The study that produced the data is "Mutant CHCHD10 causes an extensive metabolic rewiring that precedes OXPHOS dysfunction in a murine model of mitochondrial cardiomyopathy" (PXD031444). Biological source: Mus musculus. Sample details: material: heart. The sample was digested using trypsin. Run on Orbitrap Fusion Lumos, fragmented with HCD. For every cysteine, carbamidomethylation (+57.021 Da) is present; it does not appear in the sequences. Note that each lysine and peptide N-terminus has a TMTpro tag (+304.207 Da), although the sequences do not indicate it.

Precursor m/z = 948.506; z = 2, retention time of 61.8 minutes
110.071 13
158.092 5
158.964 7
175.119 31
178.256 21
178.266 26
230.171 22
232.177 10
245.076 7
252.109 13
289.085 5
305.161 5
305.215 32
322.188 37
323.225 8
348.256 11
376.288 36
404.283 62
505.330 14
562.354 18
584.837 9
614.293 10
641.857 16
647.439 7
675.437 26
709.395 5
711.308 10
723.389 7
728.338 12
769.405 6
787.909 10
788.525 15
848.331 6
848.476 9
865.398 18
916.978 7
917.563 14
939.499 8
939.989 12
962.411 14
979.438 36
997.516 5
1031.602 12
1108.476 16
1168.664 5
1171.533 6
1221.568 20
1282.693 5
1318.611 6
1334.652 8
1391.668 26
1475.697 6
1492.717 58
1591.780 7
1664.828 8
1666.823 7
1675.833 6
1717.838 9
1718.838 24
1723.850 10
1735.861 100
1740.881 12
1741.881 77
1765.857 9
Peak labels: y1 +R = 175.119; y2 +F = 322.188; y4 +YE = 614.293; y5 +N = 728.338; y6 +H = 865.398; y7 +N = 979.438; y8 +E = 1108.476; y9 +L = 1221.568; y10 +L = 1334.652; y11 +G = 1391.668; y12 +T = 1492.717; b1 +V = 404.283; b2 +T = 505.330; b3 +G = 562.354; b4 +L = 675.437; b5 +L = 788.525; b6 +E = 917.563; b7 +N = 1031.602; b8 +H = 1168.664; b8^2+ = 584.837; b9^2+ +N = 641.857; b10^2+ +Y = 723.389; b11^2+ +E = 787.909; y1-NH3 = 158.092; y2-NH3 = 305.161; y5-NH3 = 711.308; y7-NH3 = 962.411; y12-NH3 = 1475.697; a1 = 376.288; a4 = 647.439; precursor-H2O^2+ = 939.499; precursor-NH3^2+ = 939.989; int(NH) = 252.109; imm(H) = 110.071; intact tag = 305.215
Candidates:
1. VTGLLENHNYEFR - 99%
Formula: C79[13C]7H131N21[15N]2O25 | Theoretical neutral mass: 1894.9862 Da | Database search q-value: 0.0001 | Protein match: Titin (Ttn, A2ASS6) | Order not shown by the fragments: none